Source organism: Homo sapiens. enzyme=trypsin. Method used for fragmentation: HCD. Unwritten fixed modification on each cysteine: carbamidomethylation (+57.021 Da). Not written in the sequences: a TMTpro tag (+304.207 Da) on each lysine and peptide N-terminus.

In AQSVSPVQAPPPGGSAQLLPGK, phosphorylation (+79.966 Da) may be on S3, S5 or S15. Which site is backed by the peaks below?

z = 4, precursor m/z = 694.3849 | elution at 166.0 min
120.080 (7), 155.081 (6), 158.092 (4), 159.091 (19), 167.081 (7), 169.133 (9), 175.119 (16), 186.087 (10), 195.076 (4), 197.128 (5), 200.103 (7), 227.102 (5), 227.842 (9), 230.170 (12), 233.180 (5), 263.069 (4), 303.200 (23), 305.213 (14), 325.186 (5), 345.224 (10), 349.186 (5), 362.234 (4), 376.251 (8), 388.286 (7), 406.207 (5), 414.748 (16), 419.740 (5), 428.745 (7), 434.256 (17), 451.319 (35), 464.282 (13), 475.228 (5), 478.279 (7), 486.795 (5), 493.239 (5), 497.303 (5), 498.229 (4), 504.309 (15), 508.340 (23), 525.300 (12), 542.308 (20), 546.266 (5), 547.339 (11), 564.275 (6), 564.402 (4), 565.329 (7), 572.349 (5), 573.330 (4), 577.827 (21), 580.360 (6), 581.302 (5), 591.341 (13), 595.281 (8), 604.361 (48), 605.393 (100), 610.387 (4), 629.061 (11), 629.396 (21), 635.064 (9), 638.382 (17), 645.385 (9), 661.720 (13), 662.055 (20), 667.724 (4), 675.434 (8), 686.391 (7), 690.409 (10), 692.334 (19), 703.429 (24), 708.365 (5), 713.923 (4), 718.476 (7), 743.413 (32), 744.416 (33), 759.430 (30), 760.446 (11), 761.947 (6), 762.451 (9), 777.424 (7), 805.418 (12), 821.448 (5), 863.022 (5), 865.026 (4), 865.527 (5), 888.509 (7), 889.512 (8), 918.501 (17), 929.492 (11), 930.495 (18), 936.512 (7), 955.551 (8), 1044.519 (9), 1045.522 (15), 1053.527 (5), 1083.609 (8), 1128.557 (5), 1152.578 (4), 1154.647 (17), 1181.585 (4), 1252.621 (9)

Position of the modification: S5. Written out: AQSVS[Phospho]PVQAPPPGGSAQLLPGK. Agreement with b3 at 591.341 and b4 at 690.409 is found for S5 but not for S3. Looking at y13^2 at 761.947, b7 at 1053.527 and b9 at 1252.621, the match is with S5, not with S15.

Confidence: 0.99
Interpreted peaks:
y1 +K	451.319
y2 +G	508.340
y3 +P	605.393
y3^2	303.200
y4 +L	718.476
y13^2	761.947
b1 +A	376.251
b2 +Q	504.309
b3 +S	591.341
b4 +V	690.409
b7 +S[Phospho]PV	1053.527
b8 +Q	1181.585
b9 +A	1252.621
b3-H2O	573.330
b5-H3PO4	759.430
b7-H3PO4	955.551
b8-H3PO4	1083.609
b9-H3PO4	1154.647
PVQ internal	325.186
PPPG internal	349.186
PPPGG internal	406.207
PPPGGS internal	493.239
PGGSAQ internal	498.229
intact tag	305.213
y13^2 isotope	762.451